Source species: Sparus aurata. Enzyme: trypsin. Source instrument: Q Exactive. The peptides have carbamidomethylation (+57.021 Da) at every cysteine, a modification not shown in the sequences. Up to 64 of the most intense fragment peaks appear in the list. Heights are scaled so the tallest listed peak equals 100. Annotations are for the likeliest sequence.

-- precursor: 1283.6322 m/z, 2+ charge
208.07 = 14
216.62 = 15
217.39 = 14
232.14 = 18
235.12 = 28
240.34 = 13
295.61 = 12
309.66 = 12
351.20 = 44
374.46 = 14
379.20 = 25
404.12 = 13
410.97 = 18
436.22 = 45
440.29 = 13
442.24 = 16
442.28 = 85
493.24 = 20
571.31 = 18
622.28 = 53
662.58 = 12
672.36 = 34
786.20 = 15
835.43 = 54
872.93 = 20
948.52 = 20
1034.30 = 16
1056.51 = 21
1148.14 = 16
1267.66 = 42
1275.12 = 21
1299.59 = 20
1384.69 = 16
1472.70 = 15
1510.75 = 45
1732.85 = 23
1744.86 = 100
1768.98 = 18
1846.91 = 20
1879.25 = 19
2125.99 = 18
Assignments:
y2 232.14
int(PH) 235.12
a4 351.20
b4 379.20
b5 436.22
y4 442.28
b6 493.24
y5 571.31
b7 622.28
y6 672.36
y7 835.43
y15²⁺ 872.93
y8 948.52
b11 1056.51
y11 1267.66
precursor-NH3²⁺ 1275.12
b13 1299.59
y13 1510.75
y15 1744.86
Candidate peptides:
1. [-17.0265]-QPGIGGEVTPHQDATFLYTEPLGR, confident
Modifications: cyclisation to pyroglutamate on the N-terminus; Calculated mass: 2565.2500 Da; Precursor mass error: -0.0 ppm; Explained intensity: 68%; Source protein: Phytanoyl-CoA dioxygenase domain-containing protein 1 (PHYHD1, A0A671W6S3); Location: 160-183; Taxon: Sparus aurata; Precursor neutral mass: 2565.250 Da